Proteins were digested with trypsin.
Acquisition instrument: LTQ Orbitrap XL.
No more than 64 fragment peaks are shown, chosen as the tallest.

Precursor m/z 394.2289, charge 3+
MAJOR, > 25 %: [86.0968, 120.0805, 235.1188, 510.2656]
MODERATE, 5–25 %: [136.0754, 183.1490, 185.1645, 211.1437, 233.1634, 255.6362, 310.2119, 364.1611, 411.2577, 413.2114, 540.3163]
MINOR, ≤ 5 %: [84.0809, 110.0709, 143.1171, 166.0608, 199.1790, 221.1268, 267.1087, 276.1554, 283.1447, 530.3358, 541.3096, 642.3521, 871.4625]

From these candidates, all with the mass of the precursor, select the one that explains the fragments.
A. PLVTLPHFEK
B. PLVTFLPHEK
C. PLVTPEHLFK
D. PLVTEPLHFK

(B)

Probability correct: 0.99
Assigned peaks:
276.1554	y2
413.2114	y3
510.2656	y4
255.6362	y4^2
871.4625	y7
211.1437	b2
310.2119	b3
411.2577	b4
540.3163	b5-H2O
183.1490	a2
235.1188	PH internal
267.1087	HE internal
364.1611	PHE internal
84.0809	K-NH3 immonium
86.0968	L/I immonium
110.0709	H immonium
120.0805	F immonium